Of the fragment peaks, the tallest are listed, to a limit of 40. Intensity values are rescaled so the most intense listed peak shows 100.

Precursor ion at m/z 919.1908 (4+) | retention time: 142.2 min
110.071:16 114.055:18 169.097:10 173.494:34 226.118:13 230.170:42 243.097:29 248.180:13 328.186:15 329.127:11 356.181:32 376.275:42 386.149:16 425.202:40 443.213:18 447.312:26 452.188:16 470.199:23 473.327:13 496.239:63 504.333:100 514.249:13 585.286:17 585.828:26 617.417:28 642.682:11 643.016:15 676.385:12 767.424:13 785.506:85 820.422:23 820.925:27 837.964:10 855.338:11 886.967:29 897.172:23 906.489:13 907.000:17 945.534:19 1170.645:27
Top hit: (ac)-AELSAATQSPSVSSSSGAESSAPGGGGGSPGAC(cam)PALGAK(tmt) (90%)
Formula: C147[13C]4H246N43[15N]O60S
Explained intensity: 73%
Bond coverage: 14 of 38
Neutral mass: 3672.734 Da
Order taken from the database: T7-A22, P23-S29, P30-A32, P34-A35
Peak labels:
110.071 16 none
114.055 18 b1
169.097 10 AP internal
173.494 34 none
226.118 13 APG internal
230.170 42 cleaved tag
243.097 29 b2
248.180 13 none
328.186 15 a3
329.127 11 AC(cam)P internal
356.181 32 b3
376.275 42 y1
386.149 16 PGAC(cam) internal
425.202 40 b4-H2O
443.213 18 b4
447.312 26 y2
452.188 16 none
470.199 23 none
473.327 13 none
496.239 63 b5-H2O
504.333 100 y3
514.249 13 b5
585.286 17 b6
585.828 26 y10++
617.417 28 y4
642.682 11 none
643.016 15 none
676.385 12 none
767.424 13 none
785.506 85 y6
820.422 23 y17++
820.925 27 y17++ M+1
837.964 10 none
855.338 11 none
886.967 29 none
897.172 23 none
906.489 13 none
907.000 17 none
945.534 19 y7
1170.645 27 y10

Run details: The biological source of the sample is Sus scrofa domesticus. Digestion enzyme: trypsin. How were the spectra acquired? On Orbitrap Fusion, using HCD.